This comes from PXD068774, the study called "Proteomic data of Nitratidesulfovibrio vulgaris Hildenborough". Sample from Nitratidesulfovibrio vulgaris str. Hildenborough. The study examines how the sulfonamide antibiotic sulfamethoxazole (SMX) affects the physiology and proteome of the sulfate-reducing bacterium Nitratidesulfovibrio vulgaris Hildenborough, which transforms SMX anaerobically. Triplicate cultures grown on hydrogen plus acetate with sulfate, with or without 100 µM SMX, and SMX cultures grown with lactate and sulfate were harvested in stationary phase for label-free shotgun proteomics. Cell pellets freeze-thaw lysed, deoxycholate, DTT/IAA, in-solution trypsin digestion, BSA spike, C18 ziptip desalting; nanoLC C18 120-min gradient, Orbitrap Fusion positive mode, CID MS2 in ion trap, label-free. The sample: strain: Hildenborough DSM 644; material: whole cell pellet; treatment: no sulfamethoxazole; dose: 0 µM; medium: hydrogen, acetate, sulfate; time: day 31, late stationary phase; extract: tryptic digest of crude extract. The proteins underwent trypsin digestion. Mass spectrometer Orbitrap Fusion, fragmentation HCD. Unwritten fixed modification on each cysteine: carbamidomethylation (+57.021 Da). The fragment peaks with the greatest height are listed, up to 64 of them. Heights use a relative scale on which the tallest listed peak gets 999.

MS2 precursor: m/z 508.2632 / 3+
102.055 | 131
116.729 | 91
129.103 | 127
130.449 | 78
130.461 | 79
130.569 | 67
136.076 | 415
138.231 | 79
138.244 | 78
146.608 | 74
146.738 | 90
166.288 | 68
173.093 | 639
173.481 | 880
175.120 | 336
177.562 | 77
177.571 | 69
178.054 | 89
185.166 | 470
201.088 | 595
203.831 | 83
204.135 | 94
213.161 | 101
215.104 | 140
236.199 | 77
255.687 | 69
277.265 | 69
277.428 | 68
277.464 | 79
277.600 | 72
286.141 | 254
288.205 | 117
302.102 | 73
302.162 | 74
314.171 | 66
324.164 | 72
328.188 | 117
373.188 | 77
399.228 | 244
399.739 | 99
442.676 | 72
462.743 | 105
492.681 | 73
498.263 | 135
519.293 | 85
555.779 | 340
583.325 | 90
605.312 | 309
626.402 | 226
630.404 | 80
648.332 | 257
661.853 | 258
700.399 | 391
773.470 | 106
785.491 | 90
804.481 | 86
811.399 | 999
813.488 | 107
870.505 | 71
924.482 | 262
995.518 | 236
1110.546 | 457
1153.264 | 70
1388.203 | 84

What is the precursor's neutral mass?
Evaluating 3 × (m/z − 1.00728) gives 1521.768 Da.

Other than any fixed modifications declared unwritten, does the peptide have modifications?
No modifications to list.

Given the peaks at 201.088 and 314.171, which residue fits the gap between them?
Observed 113.083, residue mass 113.084, matched to leucine or isoleucine (L/I).

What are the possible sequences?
{"AEIVDAIYEKTDR": "confident, 99%"}

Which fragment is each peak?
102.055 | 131 [immonium E]
116.729 | 91 [unassigned]
129.103 | 127 [unassigned]
130.449 | 78 [unassigned]
130.461 | 79 [unassigned]
130.569 | 67 [unassigned]
136.076 | 415 [immonium Y]
138.231 | 79 [unassigned]
138.244 | 78 [unassigned]
146.608 | 74 [unassigned]
146.738 | 90 [unassigned]
166.288 | 68 [unassigned]
173.093 | 639 [a2]
173.481 | 880 [unassigned]
175.120 | 336 [y1]
177.562 | 77 [unassigned]
177.571 | 69 [unassigned]
178.054 | 89 [unassigned]
185.166 | 470 [int. IV-CO]
201.088 | 595 [b2]
203.831 | 83 [unassigned]
204.135 | 94 [unassigned]
213.161 | 101 [int. IV]
215.104 | 140 [int. VD]
236.199 | 77 [unassigned]
255.687 | 69 [unassigned]
277.265 | 69 [unassigned]
277.428 | 68 [unassigned]
277.464 | 79 [unassigned]
277.600 | 72 [unassigned]
286.141 | 254 [int. VDA]
288.205 | 117 [unassigned]
302.102 | 73 [unassigned]
302.162 | 74 [unassigned]
314.171 | 66 [b3]
324.164 | 72 [unassigned]
328.188 | 117 [int. IVD]
373.188 | 77 [y3-H2O]
399.228 | 244 [int. IVDA]
399.739 | 99 [unassigned]
442.676 | 72 [unassigned]
462.743 | 105 [y7^2+]
492.681 | 73 [unassigned]
498.263 | 135 [y8^2+]
519.293 | 85 [y4]
555.779 | 340 [y9^2+]
583.325 | 90 [unassigned]
605.312 | 309 [y10^2+]
626.402 | 226 [unassigned]
630.404 | 80 [unassigned]
648.332 | 257 [y5]
661.853 | 258 [y11^2+]
700.399 | 391 [unassigned]
773.470 | 106 [unassigned]
785.491 | 90 [unassigned]
804.481 | 86 [unassigned]
811.399 | 999 [y6]
813.488 | 107 [unassigned]
870.505 | 71 [unassigned]
924.482 | 262 [y7]
995.518 | 236 [y8]
1110.546 | 457 [y9]
1153.264 | 70 [unassigned]
1388.203 | 84 [unassigned]

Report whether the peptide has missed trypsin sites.
The enzyme failed to cut after K10, giving a count of 1.